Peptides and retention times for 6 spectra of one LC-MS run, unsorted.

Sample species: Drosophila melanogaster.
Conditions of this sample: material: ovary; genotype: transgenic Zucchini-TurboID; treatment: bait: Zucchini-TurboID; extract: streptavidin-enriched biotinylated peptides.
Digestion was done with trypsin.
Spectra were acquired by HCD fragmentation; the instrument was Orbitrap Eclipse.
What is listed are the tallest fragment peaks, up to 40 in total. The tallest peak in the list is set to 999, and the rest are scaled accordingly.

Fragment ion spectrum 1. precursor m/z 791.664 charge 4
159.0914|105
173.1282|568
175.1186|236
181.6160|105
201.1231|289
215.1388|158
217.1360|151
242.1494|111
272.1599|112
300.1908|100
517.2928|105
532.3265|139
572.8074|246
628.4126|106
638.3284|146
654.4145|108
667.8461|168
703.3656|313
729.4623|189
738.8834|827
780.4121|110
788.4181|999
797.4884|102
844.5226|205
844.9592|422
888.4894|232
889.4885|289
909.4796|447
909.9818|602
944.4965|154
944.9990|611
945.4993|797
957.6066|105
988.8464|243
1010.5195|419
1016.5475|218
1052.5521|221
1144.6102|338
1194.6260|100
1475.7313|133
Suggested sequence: SIVLRGFDQQMAELVAASMEERGIPFLR
Confidence: near certain, 99%
Interpreted peaks:
| m/z | ion |
|---|---|
| 788.42 | y14++ |
| 738.88 | y13++ |
| 945.50 | y17++ isotope |
| 945.00 | y17++ |
| 909.98 | y16++ isotope |
| 173.13 | a2+ |
| 909.48 | y16++ |
| 844.96 | y15++ |
| 1010.52 | y18++ |
| 1144.61 | b10+ |
| 703.37 | y12++ |
| 201.12 | b2+ |
| 572.81 | b10++ |
| 175.12 | y1+ |
| 888.49 | b8+ |
| 1016.55 | b9+ |
| 667.85 | y11++ |
| 638.33 | b11++ |
| 532.33 | y4+ |
| 1475.73 | b13+ |
| 242.15 | internal VAA |
| 300.19 | b3+ |
RT (min): 80.9

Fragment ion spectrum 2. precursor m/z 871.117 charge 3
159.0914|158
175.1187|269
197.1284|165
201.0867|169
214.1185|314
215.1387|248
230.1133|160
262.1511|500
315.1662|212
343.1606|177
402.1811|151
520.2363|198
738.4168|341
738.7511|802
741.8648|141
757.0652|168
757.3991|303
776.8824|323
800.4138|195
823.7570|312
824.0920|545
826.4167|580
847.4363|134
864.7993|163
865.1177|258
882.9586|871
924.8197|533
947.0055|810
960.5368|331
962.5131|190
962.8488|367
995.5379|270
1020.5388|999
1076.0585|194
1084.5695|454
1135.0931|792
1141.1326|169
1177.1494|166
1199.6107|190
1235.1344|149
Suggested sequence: AAAETQFKLVATAYEILRDEESR
Confidence: near certain, 99%
Interpreted peaks:
| m/z | ion |
|---|---|
| 1020.54 | y17++ |
| 882.96 | y15++ |
| 947.01 | y16++ |
| 1135.09 | y19++ |
| 826.42 | y14++ |
| 824.09 | y21+++ isotope |
| 262.15 | y2+ |
| 1084.57 | y18++ |
| 776.88 | y13++ |
| 214.12 | b3+ |
| 823.76 | y21+++ |
| 175.12 | y1+ |
| 865.12 | parent-H2O+++ |
| 315.17 | a4+ |
| 520.24 | y4+ |
| 1076.06 | y18-NH3++ |
| 1199.61 | y20++ |
| 343.16 | b4+ |
| 201.09 | internal AE |
| 230.11 | internal TQ |
| 1235.13 | y21++ |
| 847.44 | b8+ |
RT (min): 64.1

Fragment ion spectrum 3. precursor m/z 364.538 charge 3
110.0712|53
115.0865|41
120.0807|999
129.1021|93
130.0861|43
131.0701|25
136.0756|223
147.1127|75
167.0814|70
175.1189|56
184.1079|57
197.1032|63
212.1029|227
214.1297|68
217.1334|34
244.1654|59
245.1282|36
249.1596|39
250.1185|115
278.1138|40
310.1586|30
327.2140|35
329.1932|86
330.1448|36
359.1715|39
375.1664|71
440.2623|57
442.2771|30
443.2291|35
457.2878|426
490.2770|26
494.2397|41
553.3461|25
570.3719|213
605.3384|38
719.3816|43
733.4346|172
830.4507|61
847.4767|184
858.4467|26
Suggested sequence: FPNYIGRPK
Confidence: near certain, 99%
Interpreted peaks:
| m/z | ion |
|---|---|
| 120.08 | F immonium |
| 457.29 | y4+ |
| 212.10 | internal PN |
| 136.08 | Y immonium |
| 570.37 | y5+ |
| 847.48 | y7+ |
| 733.43 | y6+ |
| 250.12 | internal NY-CO |
| 129.10 | y1-H2O+ |
| 147.11 | y1+ |
| 375.17 | internal PNY |
| 214.13 | internal GR |
| 830.45 | y7-NH3+ |
| 244.17 | y2+ |
| 440.26 | y4-NH3+ |
| 184.11 | internal PN-CO |
| 130.09 | y1-NH3+ |
| 278.11 | internal NY |
| 359.17 | b3+ |
| 245.13 | b2+ |
| 327.21 | internal IGR |
| 217.13 | a2+ |
| 490.28 | internal YIGR |
| 553.35 | y5-NH3+ |
RT (min): 15.2

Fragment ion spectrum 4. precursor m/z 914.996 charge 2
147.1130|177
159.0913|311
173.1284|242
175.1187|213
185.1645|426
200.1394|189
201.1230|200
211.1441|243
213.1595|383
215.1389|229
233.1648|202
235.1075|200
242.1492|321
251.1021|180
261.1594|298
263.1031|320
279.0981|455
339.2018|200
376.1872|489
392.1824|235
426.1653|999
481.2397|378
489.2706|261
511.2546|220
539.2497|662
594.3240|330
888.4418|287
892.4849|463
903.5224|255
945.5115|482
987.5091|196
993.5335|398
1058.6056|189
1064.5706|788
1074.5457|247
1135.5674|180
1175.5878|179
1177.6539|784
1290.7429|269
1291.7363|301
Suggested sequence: YDFLIIATGLQLNYGK
Confidence: near certain, 99%
Interpreted peaks:
| m/z | ion |
|---|---|
| 426.17 | b3+ |
| 1064.57 | y10+ |
| 1177.65 | y11+ |
| 539.25 | b4+ |
| 376.19 | internal DFL |
| 892.48 | y8+ |
| 279.10 | b2+ |
| 993.53 | y9+ |
| 481.24 | y4+ |
| 594.32 | y5+ |
| 242.15 | internal LQ |
| 263.10 | internal DF |
| 1291.74 | y12+ isotope |
| 261.16 | internal FL |
| 1290.74 | y12+ |
| 489.27 | internal DFLI |
| 511.25 | a4+ |
| 233.16 | internal FL-CO |
| 235.11 | internal DF-CO |
| 251.10 | a2+ |
| 147.11 | y1+ |
RT (min): 71.7

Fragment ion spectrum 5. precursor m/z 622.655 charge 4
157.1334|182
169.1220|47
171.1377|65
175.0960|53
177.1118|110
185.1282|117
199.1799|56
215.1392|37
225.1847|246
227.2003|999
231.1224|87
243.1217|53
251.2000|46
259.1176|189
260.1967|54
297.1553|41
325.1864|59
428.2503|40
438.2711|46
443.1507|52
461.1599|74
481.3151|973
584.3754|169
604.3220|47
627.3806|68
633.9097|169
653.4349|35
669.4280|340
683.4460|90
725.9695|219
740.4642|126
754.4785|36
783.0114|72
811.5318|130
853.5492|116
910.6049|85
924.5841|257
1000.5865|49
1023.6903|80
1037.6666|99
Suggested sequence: ALLSKGLGLAIIAGSVLVKVPQVLK
Confidence: near certain, 99%
Interpreted peaks:
| m/z | ion |
|---|---|
| 669.43 | y13++ |
| 924.58 | b10+ |
| 725.97 | y14++ |
| 157.13 | a2+ |
| 584.38 | y5+ |
| 633.91 | y12++ |
| 811.53 | y7+ |
| 740.46 | b8+ |
| 185.13 | b2+ |
| 853.55 | b9+ |
| 1037.67 | b11+ |
| 683.45 | b7+ |
| 910.60 | y8+ |
| 1023.69 | y9+ |
| 325.19 | internal VPQ |
| 260.20 | y2+ |
| 438.27 | internal PQVL |
RT (min): 89.7

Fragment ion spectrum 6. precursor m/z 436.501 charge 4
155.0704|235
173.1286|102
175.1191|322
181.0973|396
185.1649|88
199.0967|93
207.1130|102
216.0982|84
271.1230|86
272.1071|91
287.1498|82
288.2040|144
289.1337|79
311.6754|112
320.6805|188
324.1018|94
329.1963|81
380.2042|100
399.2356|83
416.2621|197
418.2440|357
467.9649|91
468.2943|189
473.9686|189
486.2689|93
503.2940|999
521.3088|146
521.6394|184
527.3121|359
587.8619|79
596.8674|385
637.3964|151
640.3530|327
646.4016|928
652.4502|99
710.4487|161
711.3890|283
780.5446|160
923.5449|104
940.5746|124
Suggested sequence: YC(cam)KVIRVIAHSQIR
Confidence: near certain, 99%
Interpreted peaks:
| m/z | ion |
|---|---|
| 503.29 | y4+ |
| 646.40 | y11++ |
| 596.87 | y10++ |
| 527.31 | y13+++ |
| 640.35 | y5+ |
| 175.12 | y1+ |
| 711.39 | y6+ |
| 416.26 | y3+ |
| 473.97 | y12+++ |
| 320.68 | y5++ |
| 710.45 | y12++ |
| 637.40 | y11-H2O++ |
| 288.20 | y2+ |
| 311.68 | y5-H2O++ |
| 923.54 | y8+ |
| 324.10 | b2+ |
| 486.27 | y4-NH3+ |
| 216.10 | internal SQ |
| 399.24 | y3-NH3+ |
| 289.13 | internal C(cam)K |
| 587.86 | y10-H2O++ |
RT (min): 11.7